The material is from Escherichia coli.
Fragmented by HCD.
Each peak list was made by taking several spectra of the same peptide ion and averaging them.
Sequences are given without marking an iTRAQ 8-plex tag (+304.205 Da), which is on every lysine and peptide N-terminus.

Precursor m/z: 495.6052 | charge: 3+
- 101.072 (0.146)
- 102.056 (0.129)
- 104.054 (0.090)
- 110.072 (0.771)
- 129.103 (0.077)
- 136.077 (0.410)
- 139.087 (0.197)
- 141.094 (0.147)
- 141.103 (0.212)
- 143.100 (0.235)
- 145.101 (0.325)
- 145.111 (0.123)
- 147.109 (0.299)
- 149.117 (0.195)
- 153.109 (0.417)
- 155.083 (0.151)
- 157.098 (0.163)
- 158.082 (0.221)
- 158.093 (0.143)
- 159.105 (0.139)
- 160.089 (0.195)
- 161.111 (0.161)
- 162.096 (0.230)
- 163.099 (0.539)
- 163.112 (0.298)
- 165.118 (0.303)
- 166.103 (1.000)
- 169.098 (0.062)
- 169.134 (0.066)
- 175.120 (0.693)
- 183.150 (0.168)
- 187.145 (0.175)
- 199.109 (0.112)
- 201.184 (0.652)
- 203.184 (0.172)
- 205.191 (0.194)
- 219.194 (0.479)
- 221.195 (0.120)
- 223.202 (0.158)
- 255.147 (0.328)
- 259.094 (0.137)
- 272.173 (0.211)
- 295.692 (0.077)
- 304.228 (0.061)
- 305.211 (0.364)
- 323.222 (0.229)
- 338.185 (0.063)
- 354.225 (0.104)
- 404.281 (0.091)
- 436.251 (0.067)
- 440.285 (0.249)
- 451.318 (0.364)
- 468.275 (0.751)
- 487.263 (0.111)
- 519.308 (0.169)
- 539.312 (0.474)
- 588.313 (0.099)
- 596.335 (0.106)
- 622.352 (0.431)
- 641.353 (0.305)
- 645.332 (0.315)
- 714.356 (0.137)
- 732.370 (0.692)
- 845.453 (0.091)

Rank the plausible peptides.
YATLSGTNTPR
Posterior probability: 0.99
Other candidates: none

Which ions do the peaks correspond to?
y1	175.120
y2	272.173
y4	487.263
y5	588.313
y6	645.332
y7	732.370
y8	845.453
b1	468.275
b2	539.312
y1-17	158.093
y2-17	255.147
y7-18	714.356
b3-18	622.352
a1	440.285
immonium Y	136.077
cleaved tag	305.211

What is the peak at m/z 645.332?
m/z 645.332: y6, the last 6 residues (GTNTPR), charge 1+.

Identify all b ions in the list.
b1 and b2.

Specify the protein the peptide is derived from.
Dipeptidyl carboxypeptidase (dcp, P24171), residues 485 to 495.

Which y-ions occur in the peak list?
y1, y2, y4, y5, y6, y7 and y8.